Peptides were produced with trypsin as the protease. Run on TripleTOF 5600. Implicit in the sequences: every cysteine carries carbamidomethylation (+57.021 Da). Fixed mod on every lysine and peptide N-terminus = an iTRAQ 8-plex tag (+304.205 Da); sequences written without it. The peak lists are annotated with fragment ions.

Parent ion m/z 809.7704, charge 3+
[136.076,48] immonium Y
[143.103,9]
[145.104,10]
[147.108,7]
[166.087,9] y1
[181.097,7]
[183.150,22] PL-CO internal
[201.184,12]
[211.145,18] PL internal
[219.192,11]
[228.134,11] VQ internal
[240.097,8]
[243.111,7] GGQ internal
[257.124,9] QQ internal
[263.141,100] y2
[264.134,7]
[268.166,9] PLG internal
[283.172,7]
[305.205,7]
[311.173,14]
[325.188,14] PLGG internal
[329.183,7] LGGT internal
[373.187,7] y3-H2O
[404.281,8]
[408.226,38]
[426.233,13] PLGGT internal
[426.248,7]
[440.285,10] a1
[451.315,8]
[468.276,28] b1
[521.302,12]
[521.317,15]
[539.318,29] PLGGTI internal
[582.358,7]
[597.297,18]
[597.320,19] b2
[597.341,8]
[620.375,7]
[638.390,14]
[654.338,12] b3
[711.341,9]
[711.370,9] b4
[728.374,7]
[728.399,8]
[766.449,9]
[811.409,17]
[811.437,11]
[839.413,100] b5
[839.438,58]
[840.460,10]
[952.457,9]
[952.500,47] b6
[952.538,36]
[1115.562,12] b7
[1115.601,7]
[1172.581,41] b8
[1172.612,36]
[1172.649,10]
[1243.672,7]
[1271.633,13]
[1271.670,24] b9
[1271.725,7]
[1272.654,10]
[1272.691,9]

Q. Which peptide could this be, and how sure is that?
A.
1. YEGGQIYGVPLGGTIVQQPF | 0.99

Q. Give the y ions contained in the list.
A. y1 and y2.

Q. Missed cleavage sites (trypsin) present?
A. None present.

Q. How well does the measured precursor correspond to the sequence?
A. The deviation from the calculated m/z of 809.7669 is +4.3 ppm.